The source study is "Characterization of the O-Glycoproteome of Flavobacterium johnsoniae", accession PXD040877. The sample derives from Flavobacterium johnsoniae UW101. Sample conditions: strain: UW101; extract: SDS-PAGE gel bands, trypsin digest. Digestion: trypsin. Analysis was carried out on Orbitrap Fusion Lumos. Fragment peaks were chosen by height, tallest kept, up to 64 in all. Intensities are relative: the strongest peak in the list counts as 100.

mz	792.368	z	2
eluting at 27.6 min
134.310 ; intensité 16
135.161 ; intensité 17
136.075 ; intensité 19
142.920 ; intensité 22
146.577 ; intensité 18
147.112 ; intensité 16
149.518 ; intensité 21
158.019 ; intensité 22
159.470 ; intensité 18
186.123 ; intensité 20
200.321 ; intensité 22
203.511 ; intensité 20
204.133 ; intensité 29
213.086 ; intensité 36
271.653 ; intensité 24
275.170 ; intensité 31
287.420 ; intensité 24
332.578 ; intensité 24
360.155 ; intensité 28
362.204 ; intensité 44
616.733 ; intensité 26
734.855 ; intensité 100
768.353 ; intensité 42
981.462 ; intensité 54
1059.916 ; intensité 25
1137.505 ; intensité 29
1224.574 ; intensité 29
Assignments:
* 136.075 = immonium Y
* 147.112 = y1
* 186.123 = y2-H2O
* 204.133 = y2
* 213.086 = b2
* 275.170 = y3
* 360.155 = b3
* 362.204 = y4
* 734.855 = y13²⁺
* 768.353 = y7
* 981.462 = y9
* 1224.574 = y11
Candidate sequences:
1. DPFDKNVQYDSAGK | 99%
Elemental formula: C69H102N18O25
Explained intensity: 58%
Bond coverage: 9 of 13
Source protein: TonB-dependent receptor, plug (Fjoh_0928, A5FLE9)
Position in protein: 701-714
Organism: Flavobacterium johnsoniae
Neutral mass: 1582.721 Da
Order not shown by the fragments: D4-K5, N6-V7, Q8-D10